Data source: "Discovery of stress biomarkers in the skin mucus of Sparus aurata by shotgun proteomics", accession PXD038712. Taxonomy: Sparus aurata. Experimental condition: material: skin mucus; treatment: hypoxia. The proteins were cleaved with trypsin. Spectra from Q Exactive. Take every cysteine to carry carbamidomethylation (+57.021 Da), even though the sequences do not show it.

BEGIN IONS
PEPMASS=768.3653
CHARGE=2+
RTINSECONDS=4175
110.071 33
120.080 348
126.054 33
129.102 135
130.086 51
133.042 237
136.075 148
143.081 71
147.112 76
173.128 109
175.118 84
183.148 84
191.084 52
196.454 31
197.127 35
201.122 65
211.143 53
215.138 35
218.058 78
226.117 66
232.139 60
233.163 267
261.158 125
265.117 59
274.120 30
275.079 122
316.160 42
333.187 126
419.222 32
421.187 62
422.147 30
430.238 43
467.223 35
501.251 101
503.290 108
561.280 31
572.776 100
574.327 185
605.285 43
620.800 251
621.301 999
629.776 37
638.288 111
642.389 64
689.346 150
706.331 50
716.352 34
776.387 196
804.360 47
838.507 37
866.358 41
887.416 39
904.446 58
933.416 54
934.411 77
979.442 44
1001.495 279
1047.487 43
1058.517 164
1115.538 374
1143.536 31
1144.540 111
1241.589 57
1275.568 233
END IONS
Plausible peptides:
1) FLCGGPQSDAGLTGR, 99%
Modifications: only the fixed ones
Elemental formula: C64H102N20O22S
Calculated mass: 1534.7198 Da
Precursor error: -2.5 ppm
Intensity explained: 51%
Cleavages seen: 11 of 14
Species: Sparus aurata
Measured neutral mass: 1534.716 Da
Residues the ladder does not order: F1-L2, S8-D9, G11-L12
Peaks accounted for: 120.080 = F immonium, 133.042 = C(cam) immonium, 175.118 = y1, 197.127 = int. LT-H2O, 215.138 = int. LT, 218.058 = int. CG, 226.117 = int. PQ, 232.139 = y2, 233.163 = a2, 261.158 = b2, 274.120 = int. LC, 275.079 = int. CGG, 316.160 = y3-NH3, 333.187 = y3, 421.187 = b3, 501.251 = y10 2+, 503.290 = y5, 574.327 = y6, 629.776 = y13-NH3 2+, 638.288 = y13 2+, 776.387 = y8, 887.416 = y9-NH3, 904.446 = y9, 1001.495 = y10, 1058.517 = y11, 1115.538 = y12, 1275.568 = y13